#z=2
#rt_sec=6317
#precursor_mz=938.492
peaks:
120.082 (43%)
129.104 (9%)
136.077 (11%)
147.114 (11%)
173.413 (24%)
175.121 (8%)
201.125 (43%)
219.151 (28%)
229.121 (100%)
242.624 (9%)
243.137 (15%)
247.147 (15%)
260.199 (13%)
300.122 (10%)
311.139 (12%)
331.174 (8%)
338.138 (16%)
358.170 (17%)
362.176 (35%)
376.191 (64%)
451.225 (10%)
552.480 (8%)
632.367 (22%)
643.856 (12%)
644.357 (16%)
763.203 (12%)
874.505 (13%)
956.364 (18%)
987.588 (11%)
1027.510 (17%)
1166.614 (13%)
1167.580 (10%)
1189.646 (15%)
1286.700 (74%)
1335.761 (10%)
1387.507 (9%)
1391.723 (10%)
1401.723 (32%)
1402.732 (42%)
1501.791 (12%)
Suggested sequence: VEFVDPSDILESGIDIK
Conf.: very strong, 99%
Runners-up: none
Mods: none
Elemental formula: C84H134N18O30
Theoretical neutral mass: 1874.9513 Da
Matched intensity: 73%
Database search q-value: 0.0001
Residues the ladder does not order: V1-E2, S7-D8, L10-E11, S12-D15
Matched peaks: 120.082 is imm F, 129.104 is y1-H2O, 147.114 is y1, 201.125 is a2, 219.151 is FV-CO internal, 229.121 is b2, 243.137 is LE internal, 247.147 is FV internal, 260.199 is y2, 300.122 is DPS internal, 362.176 is FVD internal, 376.191 is b3, 632.367 is y6, 643.856 is y12 2+, 644.357 is y12 2+ isotope, 874.505 is y8, 987.588 is y9, 1189.646 is y11, 1286.700 is y12, 1401.723 is y13, 1402.732 is y13 isotope

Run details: The enzyme used for digestion was trypsin. Measured on Orbitrap Fusion (HCD).